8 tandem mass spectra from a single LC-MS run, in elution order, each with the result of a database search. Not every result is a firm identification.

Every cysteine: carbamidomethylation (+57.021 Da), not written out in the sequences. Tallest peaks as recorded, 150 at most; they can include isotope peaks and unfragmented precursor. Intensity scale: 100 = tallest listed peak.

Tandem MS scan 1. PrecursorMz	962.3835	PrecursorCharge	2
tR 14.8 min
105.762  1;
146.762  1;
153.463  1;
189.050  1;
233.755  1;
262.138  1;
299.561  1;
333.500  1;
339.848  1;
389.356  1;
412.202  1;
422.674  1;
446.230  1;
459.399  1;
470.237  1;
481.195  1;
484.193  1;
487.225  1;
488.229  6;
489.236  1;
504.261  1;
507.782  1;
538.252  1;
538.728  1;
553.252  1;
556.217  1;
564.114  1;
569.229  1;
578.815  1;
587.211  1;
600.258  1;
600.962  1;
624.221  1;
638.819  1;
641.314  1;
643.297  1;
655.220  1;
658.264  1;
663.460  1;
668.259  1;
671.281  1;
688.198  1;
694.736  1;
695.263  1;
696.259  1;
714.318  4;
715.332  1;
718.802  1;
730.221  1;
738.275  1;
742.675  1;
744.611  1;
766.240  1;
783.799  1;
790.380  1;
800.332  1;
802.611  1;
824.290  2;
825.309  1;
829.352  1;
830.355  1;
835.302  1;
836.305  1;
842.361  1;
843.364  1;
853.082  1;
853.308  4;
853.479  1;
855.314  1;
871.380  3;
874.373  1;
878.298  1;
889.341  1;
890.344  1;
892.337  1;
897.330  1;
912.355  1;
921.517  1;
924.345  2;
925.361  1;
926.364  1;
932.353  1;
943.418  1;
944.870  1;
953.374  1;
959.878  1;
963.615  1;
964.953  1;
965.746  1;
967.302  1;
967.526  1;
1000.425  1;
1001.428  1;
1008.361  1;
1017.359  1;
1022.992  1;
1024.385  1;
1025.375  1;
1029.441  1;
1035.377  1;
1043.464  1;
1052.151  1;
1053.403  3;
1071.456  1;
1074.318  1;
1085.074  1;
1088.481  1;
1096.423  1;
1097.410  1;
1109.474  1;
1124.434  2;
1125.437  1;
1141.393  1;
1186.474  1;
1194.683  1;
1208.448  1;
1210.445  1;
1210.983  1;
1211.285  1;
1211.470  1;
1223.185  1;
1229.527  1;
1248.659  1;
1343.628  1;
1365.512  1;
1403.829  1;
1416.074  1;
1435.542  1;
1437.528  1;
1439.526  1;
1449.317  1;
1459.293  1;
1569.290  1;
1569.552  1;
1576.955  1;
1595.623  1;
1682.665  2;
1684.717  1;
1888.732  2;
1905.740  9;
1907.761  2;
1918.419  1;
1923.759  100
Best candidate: AAVNEDAEAEADPEPEDK plus an aluminium ion in place of three protons (+23.958 Da), site not determined (prob. 40%)
Annotated peaks:
- 262.138: y_2
- 488.229: y_4
- 489.236: y_4 M+1
- 600.258: b_6
- 643.297: a_7
- 671.281: b_7
- 714.318: y_6
- 800.332: b_8
- 835.302: y_7-H2O
- 836.305: y_7-H2O M+1
- 853.308: y_7
- 871.380: b_9
- 924.345: y_8
- 953.374: precursor-H2O++
- 1000.425: b_10
- 1001.428: b_10 M+1
- 1035.377: y_9-H2O
- 1053.403: y_9
- 1071.456: b_11
- 1124.434: y_10
- 1125.437: y_10 M+1
- 1210.445: b_12
- 1439.526: y_13
- 1923.759: precursor

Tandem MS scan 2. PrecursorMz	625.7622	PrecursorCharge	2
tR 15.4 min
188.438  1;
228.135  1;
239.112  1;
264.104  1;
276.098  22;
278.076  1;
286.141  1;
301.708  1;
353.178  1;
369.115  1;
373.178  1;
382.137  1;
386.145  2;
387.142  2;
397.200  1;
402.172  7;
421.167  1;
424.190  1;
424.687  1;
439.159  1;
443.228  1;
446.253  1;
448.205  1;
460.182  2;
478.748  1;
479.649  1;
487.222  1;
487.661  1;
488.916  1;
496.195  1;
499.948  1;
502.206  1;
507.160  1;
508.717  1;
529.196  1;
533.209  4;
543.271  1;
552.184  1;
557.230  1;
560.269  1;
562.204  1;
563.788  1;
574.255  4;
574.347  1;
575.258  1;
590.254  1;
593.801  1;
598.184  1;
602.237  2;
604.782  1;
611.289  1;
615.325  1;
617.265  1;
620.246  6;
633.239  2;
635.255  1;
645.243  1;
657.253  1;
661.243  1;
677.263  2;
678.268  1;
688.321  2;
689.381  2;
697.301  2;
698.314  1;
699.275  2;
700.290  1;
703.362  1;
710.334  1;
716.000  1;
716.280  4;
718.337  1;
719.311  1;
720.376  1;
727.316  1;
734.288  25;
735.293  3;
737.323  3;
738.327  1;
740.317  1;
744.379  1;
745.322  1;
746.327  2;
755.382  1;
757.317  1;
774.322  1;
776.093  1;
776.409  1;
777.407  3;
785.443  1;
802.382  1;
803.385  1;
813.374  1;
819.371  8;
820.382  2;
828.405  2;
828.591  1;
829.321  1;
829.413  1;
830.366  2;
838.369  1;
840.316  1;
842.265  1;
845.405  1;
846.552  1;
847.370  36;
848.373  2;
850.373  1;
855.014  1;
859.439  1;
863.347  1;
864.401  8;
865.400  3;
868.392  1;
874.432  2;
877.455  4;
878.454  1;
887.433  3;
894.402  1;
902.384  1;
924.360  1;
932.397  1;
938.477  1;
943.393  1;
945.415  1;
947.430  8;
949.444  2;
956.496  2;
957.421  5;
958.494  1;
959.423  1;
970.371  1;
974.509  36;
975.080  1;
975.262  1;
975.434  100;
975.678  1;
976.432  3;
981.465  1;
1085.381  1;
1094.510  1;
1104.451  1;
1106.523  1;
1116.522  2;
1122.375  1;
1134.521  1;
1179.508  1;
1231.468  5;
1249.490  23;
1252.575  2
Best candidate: THYMSGGIQPC (prob. 99%)
Molecular formula: C52H79N15O17S2
Theoretical neutral mass: 1249.5220 Da
Bond coverage: 8 of 10
Order taken from the database: T1-H2, P10-C11
Annotated peaks:
- 239.112: b_2
- 276.098: y_2
- 382.137: int YMS
- 386.145: y_3-H2O
- 402.172: b_3
- 424.190: b_8++
- 439.159: int YMSG
- 533.209: b_4
- 557.230: y_5-NH3
- 574.255: y_5
- 575.258: y_5 M+1
- 602.237: b_5-H2O
- 620.246: b_5
- 677.263: b_6
- 678.268: b_6 M+1
- 700.290: y_7-H2O
- 716.280: b_7-H2O
- 734.288: b_7
- 735.293: b_7 M+1
- 819.371: a_8
- 847.370: b_8
- 848.373: b_8 M+1
- 947.430: a_9
- 957.421: b_9-H2O
- 975.434: b_9
- 976.432: b_9 M+1

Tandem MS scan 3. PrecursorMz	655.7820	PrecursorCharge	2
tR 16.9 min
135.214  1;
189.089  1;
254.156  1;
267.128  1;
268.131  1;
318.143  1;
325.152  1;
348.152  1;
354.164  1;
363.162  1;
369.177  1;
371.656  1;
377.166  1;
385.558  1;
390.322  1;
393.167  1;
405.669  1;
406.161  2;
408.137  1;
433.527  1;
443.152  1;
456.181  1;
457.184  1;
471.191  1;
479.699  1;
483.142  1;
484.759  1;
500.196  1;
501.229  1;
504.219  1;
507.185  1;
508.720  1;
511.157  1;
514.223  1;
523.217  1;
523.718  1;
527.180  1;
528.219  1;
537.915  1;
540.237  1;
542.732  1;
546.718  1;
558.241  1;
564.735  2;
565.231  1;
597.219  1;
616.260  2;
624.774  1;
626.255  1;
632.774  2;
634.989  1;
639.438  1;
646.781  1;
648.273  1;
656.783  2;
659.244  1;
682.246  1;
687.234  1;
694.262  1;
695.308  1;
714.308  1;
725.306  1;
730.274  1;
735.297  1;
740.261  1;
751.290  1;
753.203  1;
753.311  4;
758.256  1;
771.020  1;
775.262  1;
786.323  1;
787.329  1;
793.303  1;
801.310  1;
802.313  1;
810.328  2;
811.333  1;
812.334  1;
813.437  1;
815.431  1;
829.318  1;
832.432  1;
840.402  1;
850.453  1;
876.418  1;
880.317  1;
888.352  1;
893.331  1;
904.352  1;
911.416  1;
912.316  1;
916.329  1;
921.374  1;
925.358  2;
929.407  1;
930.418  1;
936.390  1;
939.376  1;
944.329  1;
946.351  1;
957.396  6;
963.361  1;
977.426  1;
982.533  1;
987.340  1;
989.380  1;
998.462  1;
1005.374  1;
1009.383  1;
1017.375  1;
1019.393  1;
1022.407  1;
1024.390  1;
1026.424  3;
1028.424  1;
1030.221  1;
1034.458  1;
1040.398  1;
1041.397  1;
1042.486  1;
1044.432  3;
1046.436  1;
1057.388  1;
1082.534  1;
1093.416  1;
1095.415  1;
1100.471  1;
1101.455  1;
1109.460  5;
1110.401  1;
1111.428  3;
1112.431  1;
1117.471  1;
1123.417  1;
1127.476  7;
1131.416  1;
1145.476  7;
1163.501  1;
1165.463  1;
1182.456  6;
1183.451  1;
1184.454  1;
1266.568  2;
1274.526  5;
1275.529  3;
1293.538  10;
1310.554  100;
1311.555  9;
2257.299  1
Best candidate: KAADDDHGFSTF (prob. 99%)
Molecular formula: C57H79N15O21
Theoretical neutral mass: 1309.5575 Da
Bond coverage: 11 of 11
Order taken from the database: none
Annotated peaks:
- 267.128: y_2
- 268.131: y_2 M+1
- 348.152: y_6++
- 354.164: y_3
- 369.177: b_4-NH3
- 405.669: b_8++
- 483.142: int DDDH
- 501.229: b_5
- 540.237: y_5-H2O
- 564.735: b_11-NH3++
- 616.260: b_6
- 646.781: precursor-H2O++
- 695.308: y_6
- 735.297: b_7-H2O
- 753.311: b_7
- 793.303: b_8-NH3
- 810.328: b_8
- 811.333: b_8 M+1
- 925.358: y_8
- 929.407: a_9
- 939.376: b_9-H2O
- 957.396: b_9
- 1026.424: b_10-H2O
- 1040.398: y_9
- 1041.397: y_9 M+1
- 1044.432: b_10
- 1093.416: y_10-H2O
- 1111.428: y_10
- 1112.431: y_10 M+1
- 1127.476: b_11-H2O
- 1145.476: b_11
- 1182.456: y_11
- 1183.451: y_11 M+1
- 1184.454: y_11 M+2
- 1310.554: precursor
- 1311.555: precursor M+1

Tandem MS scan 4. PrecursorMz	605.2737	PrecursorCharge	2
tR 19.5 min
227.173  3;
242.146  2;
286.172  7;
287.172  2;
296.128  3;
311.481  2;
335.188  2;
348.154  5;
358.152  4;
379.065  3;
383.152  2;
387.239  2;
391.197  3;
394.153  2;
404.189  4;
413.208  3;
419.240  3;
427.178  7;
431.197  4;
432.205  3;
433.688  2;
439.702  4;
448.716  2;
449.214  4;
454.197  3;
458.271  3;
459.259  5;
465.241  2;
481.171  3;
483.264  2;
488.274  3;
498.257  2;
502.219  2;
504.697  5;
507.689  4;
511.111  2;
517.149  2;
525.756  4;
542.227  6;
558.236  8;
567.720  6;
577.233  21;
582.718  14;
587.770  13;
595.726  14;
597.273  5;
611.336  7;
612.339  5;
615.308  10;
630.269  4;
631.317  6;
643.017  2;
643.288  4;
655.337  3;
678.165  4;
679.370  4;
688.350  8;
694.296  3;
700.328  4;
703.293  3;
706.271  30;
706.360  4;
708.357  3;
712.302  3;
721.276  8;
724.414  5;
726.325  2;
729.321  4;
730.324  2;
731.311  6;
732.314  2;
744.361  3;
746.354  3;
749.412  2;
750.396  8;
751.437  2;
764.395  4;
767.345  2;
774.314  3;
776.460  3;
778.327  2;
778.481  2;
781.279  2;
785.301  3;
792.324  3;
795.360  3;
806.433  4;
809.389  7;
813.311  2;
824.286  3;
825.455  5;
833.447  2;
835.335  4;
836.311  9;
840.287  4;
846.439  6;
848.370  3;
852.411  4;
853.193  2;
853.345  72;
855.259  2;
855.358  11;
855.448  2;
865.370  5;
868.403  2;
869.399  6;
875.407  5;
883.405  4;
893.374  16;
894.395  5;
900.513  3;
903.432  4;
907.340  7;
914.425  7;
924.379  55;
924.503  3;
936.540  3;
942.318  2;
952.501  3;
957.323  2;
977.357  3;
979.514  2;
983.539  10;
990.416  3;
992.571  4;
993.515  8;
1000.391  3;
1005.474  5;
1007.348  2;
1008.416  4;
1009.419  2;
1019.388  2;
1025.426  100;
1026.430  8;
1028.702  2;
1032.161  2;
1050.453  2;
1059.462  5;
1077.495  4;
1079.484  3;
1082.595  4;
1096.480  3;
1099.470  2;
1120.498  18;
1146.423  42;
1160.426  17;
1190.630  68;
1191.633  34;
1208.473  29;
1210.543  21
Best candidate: ALTAFEGHSYN (prob. 99%)
Molecular formula: C54H76N14O18
Theoretical neutral mass: 1208.5462 Da
Bond coverage: 8 of 10
Order taken from the database: A1-L2, G7-H8
Annotated peaks:
- 286.172: b_3
- 296.128: y_2
- 348.154: int AFE
- 383.152: y_3
- 427.178: y_7++
- 448.716: b_9-H2O++
- 504.697: y_9-NH3++
- 577.233: y_5
- 615.308: b_6-H2O
- 706.271: y_6
- 809.389: b_8-H2O
- 835.335: y_7-H2O
- 836.311: y_7-NH3
- 853.345: y_7
- 907.340: y_8-NH3
- 914.425: b_9
- 924.379: y_8
- 1008.416: y_9-NH3
- 1009.419: y_9-NH3 M+1
- 1025.426: y_9
- 1026.430: y_9 M+1
- 1059.462: b_10-H2O
- 1077.495: b_10
- 1120.498: y_10-H2O

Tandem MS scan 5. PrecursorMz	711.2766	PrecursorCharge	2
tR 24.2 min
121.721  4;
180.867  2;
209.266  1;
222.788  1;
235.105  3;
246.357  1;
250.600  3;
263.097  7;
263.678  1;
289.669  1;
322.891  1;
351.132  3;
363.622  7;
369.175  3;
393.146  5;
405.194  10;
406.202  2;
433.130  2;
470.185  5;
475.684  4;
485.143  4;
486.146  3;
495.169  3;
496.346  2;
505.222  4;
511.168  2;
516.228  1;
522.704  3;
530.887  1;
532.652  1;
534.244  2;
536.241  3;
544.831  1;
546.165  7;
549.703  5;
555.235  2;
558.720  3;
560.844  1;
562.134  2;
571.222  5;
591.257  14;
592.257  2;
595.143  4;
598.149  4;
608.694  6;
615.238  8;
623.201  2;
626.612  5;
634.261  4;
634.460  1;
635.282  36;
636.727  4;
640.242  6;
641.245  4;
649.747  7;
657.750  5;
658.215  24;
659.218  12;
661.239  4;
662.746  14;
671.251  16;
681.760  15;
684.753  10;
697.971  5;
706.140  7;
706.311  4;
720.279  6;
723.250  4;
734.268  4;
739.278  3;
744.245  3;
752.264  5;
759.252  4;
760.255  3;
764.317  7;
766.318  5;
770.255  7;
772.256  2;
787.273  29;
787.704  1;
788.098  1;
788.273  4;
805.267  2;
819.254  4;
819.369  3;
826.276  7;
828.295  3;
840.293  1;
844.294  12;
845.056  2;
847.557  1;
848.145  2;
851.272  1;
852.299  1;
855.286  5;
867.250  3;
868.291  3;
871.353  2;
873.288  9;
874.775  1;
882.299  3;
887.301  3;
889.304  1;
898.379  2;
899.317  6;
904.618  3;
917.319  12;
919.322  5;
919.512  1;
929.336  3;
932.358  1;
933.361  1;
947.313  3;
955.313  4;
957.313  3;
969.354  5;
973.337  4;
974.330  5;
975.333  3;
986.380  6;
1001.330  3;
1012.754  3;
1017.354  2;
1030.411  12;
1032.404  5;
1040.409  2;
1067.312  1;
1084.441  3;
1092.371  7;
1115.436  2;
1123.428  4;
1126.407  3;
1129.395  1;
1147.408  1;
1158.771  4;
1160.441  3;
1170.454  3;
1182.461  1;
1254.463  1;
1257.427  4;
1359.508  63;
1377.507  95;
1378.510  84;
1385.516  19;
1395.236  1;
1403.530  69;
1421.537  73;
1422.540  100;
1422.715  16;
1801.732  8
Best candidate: DFELEETEEEK with an aluminium ion in place of three protons (+23.958 Da) (unlocalised) (prob. 40%)
Annotated peaks:
- 235.105: a_2
- 263.097: b_2
- 405.194: y_3
- 505.222: b_4
- 516.228: y_4-H2O
- 534.244: y_4
- 571.222: y_9-H2O++
- 635.282: y_5
- 658.215: b_5
- 659.218: b_5 M+1
- 764.317: y_6
- 787.273: b_6
- 788.273: b_6 M+1
- 899.317: y_7-H2O
- 917.319: y_7
- 1017.354: b_8
- 1030.411: y_8
- 1257.427: b_10-H2O
- 1421.537: precursor
- 1422.540: precursor M+1

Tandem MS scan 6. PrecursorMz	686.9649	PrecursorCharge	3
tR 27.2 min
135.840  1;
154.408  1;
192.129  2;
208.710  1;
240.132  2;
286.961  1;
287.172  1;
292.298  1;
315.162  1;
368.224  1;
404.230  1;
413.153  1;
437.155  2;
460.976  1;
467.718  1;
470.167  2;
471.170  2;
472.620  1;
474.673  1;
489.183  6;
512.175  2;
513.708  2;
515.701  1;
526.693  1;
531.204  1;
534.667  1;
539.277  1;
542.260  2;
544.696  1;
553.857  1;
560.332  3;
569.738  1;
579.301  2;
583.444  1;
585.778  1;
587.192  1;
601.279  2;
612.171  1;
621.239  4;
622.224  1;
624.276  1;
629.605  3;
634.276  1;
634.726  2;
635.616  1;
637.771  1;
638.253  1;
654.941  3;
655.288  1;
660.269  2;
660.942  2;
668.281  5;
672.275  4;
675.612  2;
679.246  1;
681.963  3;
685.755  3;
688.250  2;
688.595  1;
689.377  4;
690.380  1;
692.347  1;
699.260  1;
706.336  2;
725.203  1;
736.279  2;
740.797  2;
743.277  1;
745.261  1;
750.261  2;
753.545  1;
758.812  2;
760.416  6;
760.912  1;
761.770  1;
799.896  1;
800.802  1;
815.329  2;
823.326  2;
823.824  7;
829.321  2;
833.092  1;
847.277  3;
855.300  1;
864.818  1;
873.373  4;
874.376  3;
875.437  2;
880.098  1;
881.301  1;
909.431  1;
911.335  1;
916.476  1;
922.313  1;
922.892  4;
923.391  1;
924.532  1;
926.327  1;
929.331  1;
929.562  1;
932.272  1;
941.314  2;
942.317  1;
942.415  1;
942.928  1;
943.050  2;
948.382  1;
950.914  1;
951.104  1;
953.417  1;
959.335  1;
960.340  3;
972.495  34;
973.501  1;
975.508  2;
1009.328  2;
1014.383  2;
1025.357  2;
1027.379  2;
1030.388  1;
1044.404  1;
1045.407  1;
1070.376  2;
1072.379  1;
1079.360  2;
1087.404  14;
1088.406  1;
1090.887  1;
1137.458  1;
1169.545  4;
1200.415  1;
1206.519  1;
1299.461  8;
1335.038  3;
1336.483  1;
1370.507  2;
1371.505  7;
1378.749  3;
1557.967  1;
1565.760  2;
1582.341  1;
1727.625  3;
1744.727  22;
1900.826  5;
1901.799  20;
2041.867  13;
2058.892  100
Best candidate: GTGVVEFESQPDAETAIQK and an iron(III) ion in place of three protons (+52.911 Da), position not fixed by the fragments (prob. 90%)
Annotated peaks:
- 287.172: a_4
- 315.162: b_4
- 542.260: y_10-NH3++
- 560.332: y_5
- 585.778: y_11-NH3++
- 634.276: y_17+++
- 689.377: y_6
- 690.380: y_6 M+1
- 758.812: y_13++
- 760.416: y_7
- 823.326: y_14++
- 875.437: y_8
- 941.314: b_9-H2O
- 942.317: b_9-H2O M+1
- 942.415: y_17-NH3++
- 950.914: y_17++
- 959.335: b_9
- 972.495: y_9
- 973.501: y_9 M+1
- 1070.376: b_10-NH3
- 1087.404: b_10
- 1088.406: b_10 M+1
- 1299.461: b_12
- 1370.507: b_13
- 1744.727: y_15
- 1900.826: y_17

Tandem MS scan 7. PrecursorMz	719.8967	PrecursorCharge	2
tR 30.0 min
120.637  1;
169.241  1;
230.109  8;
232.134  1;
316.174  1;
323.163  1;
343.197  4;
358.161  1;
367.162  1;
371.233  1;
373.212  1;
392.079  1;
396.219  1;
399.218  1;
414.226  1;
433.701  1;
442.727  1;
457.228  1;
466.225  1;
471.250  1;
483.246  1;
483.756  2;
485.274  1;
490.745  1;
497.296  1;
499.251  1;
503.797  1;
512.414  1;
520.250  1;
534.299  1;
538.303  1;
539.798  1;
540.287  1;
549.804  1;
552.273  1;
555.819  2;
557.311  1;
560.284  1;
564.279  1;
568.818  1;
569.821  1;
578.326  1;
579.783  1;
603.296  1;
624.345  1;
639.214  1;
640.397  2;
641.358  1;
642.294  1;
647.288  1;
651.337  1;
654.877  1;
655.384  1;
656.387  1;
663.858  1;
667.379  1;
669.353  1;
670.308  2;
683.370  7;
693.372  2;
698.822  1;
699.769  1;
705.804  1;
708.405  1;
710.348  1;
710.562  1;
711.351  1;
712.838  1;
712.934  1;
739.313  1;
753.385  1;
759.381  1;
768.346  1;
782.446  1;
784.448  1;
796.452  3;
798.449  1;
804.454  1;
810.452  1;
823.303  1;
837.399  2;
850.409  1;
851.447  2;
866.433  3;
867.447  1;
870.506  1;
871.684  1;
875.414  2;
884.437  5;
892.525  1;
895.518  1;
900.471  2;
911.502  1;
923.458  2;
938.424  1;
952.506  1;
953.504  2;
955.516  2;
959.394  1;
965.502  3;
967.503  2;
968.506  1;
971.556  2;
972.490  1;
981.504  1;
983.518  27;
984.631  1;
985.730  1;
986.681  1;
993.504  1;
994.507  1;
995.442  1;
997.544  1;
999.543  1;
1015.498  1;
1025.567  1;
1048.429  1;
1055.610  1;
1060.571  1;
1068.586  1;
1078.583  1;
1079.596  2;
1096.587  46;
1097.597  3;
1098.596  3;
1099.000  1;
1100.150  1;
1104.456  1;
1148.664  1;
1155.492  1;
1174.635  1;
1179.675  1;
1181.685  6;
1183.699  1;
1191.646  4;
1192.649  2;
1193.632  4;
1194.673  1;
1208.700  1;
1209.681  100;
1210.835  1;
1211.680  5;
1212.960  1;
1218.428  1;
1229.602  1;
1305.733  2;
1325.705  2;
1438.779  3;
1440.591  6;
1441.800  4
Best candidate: KDAPSALNSVIIPN (prob. 90%)
Molecular formula: C63H107N17O21
Theoretical neutral mass: 1437.7827 Da
Bond coverage: 7 of 13
Order taken from the database: K1-S5, A6-L7, P13-N14
Annotated peaks:
- 230.109: y_2
- 343.197: y_3
- 399.218: b_8++
- 442.727: b_9++
- 483.246: b_10-H2O++
- 483.756: b_10-NH3++
- 499.251: b_5
- 539.798: b_11-H2O++
- 540.287: b_11-NH3++
- 552.273: b_6-H2O
- 683.370: b_7
- 866.433: b_9-H2O
- 884.437: b_9
- 955.516: a_10
- 965.502: b_10-H2O
- 983.518: b_10
- 1078.583: b_11-H2O
- 1096.587: b_11
- 1097.597: b_11 M+1
- 1098.596: b_11 M+2
- 1181.685: a_12
- 1209.681: b_12
- 1438.779: precursor

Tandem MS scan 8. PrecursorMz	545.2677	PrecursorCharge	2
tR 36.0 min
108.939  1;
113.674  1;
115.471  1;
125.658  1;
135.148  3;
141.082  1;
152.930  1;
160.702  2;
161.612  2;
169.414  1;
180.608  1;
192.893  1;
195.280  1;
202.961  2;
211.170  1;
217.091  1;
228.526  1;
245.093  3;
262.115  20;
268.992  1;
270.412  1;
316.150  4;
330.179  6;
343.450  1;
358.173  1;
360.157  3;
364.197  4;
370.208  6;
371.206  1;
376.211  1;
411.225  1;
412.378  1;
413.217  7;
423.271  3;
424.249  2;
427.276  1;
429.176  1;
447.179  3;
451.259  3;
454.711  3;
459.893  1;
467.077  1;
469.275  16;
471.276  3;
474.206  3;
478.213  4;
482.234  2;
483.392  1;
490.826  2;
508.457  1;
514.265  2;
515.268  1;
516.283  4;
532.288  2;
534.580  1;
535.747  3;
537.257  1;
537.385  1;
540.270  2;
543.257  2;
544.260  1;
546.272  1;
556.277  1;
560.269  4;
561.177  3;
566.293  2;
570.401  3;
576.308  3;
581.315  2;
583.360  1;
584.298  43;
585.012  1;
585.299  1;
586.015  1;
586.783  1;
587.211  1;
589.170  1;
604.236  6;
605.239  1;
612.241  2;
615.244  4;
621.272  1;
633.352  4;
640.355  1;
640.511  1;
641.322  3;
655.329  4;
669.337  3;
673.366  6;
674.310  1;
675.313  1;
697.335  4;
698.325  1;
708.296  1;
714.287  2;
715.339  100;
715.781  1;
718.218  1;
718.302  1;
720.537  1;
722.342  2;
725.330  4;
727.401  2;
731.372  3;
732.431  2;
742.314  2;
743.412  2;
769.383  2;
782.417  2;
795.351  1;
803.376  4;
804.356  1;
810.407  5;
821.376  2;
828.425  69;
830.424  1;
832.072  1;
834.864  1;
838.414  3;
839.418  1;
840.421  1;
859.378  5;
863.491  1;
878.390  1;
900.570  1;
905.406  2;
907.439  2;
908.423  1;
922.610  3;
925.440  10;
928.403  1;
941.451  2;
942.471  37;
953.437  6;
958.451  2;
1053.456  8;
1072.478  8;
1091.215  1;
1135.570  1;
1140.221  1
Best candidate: FNIMDVTLH (prob. 99%)
Molecular formula: C49H76N12O14S
Theoretical neutral mass: 1088.5325 Da
Bond coverage: 7 of 8
Order taken from the database: L8-H9
Annotated peaks:
- 245.093: b_2-NH3
- 262.115: b_2
- 316.150: int DVT
- 358.173: y_6++
- 360.157: int IMD
- 370.208: y_3
- 451.259: y_4-H2O
- 469.275: y_4
- 566.293: y_5-H2O
- 584.298: y_5
- 585.299: y_5 M+1
- 604.236: b_5-NH3
- 605.239: b_5-NH3 M+1
- 621.272: b_5
- 697.335: y_6-H2O
- 715.339: y_6
- 803.376: b_7-H2O
- 804.356: b_7-NH3
- 810.407: y_7-H2O
- 821.376: b_7
- 828.425: y_7
- 925.440: y_8-NH3
- 942.471: y_8

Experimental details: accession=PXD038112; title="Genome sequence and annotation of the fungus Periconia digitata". Sample source (organism): Periconia digitata. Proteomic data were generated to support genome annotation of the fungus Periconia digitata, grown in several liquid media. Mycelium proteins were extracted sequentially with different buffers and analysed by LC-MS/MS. Sample details: strain: Y3 (CNCM I-4278); material: mycelium. The protein sample was treated with trypsin for digestion. Mass spectrometer used: timsTOF Pro.